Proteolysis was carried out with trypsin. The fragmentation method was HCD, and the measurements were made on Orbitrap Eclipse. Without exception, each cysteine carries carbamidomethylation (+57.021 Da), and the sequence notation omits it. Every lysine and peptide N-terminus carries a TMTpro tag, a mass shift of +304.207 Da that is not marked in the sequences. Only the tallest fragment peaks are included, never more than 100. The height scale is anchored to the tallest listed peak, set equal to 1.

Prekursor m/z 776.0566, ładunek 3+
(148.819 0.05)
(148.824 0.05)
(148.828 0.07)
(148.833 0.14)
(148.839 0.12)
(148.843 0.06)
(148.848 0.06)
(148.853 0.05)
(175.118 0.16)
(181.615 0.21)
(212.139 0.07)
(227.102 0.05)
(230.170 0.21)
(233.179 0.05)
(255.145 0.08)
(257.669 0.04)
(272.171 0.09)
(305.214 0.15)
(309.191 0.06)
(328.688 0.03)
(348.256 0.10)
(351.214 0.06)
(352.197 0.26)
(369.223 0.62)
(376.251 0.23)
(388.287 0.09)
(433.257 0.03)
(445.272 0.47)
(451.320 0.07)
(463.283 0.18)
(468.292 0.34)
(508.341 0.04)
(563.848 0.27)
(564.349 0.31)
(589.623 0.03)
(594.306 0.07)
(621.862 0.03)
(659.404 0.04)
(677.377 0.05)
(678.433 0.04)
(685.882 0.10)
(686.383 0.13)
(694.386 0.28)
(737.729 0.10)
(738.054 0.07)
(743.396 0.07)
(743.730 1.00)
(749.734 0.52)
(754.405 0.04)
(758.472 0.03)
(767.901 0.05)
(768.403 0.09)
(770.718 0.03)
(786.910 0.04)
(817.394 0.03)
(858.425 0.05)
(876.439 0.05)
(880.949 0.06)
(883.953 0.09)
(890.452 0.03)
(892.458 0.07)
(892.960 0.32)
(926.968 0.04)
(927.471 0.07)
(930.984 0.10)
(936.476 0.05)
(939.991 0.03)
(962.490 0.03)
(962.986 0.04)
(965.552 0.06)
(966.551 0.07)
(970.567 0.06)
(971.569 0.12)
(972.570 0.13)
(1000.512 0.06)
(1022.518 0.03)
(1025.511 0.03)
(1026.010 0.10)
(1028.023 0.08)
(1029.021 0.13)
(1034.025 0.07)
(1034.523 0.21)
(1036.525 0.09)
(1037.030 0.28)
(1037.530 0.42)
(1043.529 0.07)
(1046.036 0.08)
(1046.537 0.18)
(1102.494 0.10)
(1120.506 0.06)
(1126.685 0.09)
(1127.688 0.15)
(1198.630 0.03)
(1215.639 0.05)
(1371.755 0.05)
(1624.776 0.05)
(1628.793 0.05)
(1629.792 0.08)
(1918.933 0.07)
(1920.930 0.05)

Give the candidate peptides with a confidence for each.
AS[+79.9663]PNSDEDKPEVPPR (fairly confident)

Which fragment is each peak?
175.12	y1+
255.15	y2-NH3+
272.17	y2+
305.21	tag ion
348.26	a1+
351.21	y3-H2O+
352.20	y3-NH3+
369.22	y3+
376.25	b1+
445.27	b2-H3PO4+
468.29	y4+
563.85	y7++
564.35	y7++ iso1
659.40	int(KPE)
677.38	int(EDK)
685.88	y9++
686.38	y9++ iso1
694.39	y6+
743.40	y10++
758.47	int(KPEV)
767.90	b9-H3PO4++
768.40	b9-H3PO4++ iso1
786.91	y11++
858.43	b6-H3PO4+
880.95	b11-H3PO4++
883.95	y13-NH3++
892.46	y13++
926.97	y14-H3PO4++
927.47	y14-H3PO4++ iso1
1102.49	b8-H3PO4+
1126.69	y7+

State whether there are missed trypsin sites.
It has none.

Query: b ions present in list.
b1.